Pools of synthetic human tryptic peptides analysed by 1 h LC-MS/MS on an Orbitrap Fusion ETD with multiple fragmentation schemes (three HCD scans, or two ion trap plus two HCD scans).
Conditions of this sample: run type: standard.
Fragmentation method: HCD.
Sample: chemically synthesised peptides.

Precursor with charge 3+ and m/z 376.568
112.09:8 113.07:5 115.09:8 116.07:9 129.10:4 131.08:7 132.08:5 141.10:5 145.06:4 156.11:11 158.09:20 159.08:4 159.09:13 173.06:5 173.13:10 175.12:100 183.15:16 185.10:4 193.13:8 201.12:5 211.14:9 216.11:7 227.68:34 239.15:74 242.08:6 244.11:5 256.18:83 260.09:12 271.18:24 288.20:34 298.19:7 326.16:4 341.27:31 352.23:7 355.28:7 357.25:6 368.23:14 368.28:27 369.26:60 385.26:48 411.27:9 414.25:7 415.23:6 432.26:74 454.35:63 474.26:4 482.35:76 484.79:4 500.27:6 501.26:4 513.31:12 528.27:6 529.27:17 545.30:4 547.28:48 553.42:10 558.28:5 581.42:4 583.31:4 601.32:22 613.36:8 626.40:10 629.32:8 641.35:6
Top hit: VRILVDGSLR (very strong)
Modifications: none
Molecular formula: C49H90N16O14
Monoisotopic mass: 1126.6822 Da
Share of listed intensity explained: 69%
Measured neutral mass: 1126.682 Da
Residues the ladder does not order: V1-R2, G7-S8
Annotated peaks:
112.09 8 imm. R-NH3
113.07 5 unknown
115.09 8 unknown
116.07 9 unknown
129.10 4 unknown
131.08 7 unknown
132.08 5 unknown
141.10 5 unknown
145.06 4 internal GS
156.11 11 unknown
158.09 20 y1-NH3
159.08 4 unknown
159.09 13 unknown
173.06 5 internal DG
173.13 10 internal SL-CO
175.12 100 y1
183.15 16 unknown
185.10 4 unknown
193.13 8 unknown
201.12 5 internal SL
211.14 9 unknown
216.11 7 unknown
227.68 34 unknown
239.15 74 b2-NH3
242.08 6 internal DGS-H2O
244.11 5 unknown
256.18 83 b2
260.09 12 internal DGS
271.18 24 y2-NH3
288.20 34 y2
298.19 7 unknown
326.16 4 unknown
341.27 31 a3
352.23 7 b3-NH3
355.28 7 unknown
357.25 6 unknown
368.23 14 b7-H2O^2
368.28 27 unknown
369.26 60 b3
385.26 48 unknown
411.27 9 unknown
414.25 7 y4-H2O
415.23 6 y4-NH3
432.26 74 y4
454.35 63 a4
474.26 4 unknown
482.35 76 b4
484.79 4 unknown
500.27 6 unknown
501.26 4 unknown
513.31 12 unknown
528.27 6 unknown
529.27 17 y5-H2O
545.30 4 unknown
547.28 48 y5
553.42 10 a5
558.28 5 unknown
581.42 4 b5
583.31 4 unknown
601.32 22 unknown
613.36 8 unknown
626.40 10 unknown
629.32 8 unknown
641.35 6 unknown
Probably mixed in: TGWRGAIPLR (3+), giving 159.08 b2; 385.26 y3; 558.28 b5; 626.40 y6; 629.32 b6